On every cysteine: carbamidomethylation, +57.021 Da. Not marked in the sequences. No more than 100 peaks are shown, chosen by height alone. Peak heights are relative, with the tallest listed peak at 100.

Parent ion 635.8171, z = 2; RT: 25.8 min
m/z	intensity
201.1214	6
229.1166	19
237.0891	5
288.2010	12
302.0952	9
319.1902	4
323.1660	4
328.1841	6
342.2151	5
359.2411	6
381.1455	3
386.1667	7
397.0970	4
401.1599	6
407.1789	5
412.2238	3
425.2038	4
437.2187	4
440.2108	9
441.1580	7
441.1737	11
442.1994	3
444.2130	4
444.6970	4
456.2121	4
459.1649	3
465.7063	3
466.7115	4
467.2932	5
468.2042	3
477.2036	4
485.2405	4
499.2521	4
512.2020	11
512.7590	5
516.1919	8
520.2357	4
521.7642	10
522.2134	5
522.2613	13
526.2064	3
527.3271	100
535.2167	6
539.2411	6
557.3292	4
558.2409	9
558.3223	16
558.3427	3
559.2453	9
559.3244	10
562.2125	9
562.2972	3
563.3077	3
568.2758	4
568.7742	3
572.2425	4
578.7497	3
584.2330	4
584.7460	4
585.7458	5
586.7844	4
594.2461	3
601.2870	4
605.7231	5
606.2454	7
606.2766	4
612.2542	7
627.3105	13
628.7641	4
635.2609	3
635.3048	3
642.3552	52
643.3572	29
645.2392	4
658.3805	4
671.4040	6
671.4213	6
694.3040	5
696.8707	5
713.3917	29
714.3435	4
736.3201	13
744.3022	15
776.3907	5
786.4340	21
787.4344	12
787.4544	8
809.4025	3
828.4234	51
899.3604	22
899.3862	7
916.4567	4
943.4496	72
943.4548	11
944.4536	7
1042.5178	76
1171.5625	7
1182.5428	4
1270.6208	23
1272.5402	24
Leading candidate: VEVDDADPAALR
Certainty: 99%
Chemical formula: C53H87N15O21 | Calculated monoisotopic mass: 1269.6201 Da | Matched intensity: 56% | Protein match: NADPH--hemoprotein reductase (CCNA_03159, A0A0H3CBK6) | Residues: 174-185 | Order not shown by the fragments: P8-A9, L11-R12
Peak annotations:
- 201.1214: a2
- 229.1166: b2
- 288.2010: y2
- 302.0952: internal DDA
- 328.1841: b3
- 342.2151: y3-NH3
- 359.2411: y3
- 425.2038: b4-H2O
- 512.7590: y10-H2O++
- 521.7642: y10++
- 522.2613: y10++ M+1
- 527.3271: y5
- 558.2409: b5
- 627.3105: precursor-NH3++
- 642.3552: y6
- 643.3572: y6 M+1
- 713.3917: y7
- 744.3022: b7
- 828.4234: y8
- 943.4496: y9
- 944.4536: y9 M+1
- 1042.5178: y10
- 1171.5625: y11
- 1270.6208: precursor

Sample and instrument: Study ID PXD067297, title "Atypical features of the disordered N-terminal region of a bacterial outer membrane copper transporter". In terms of species, the sample is from Caulobacter vibrioides NA1000. Sample details: strain: NA1000; medium: PYE. Proteolysis was carried out with trypsin. Mass spectrometer used: timsTOF Pro.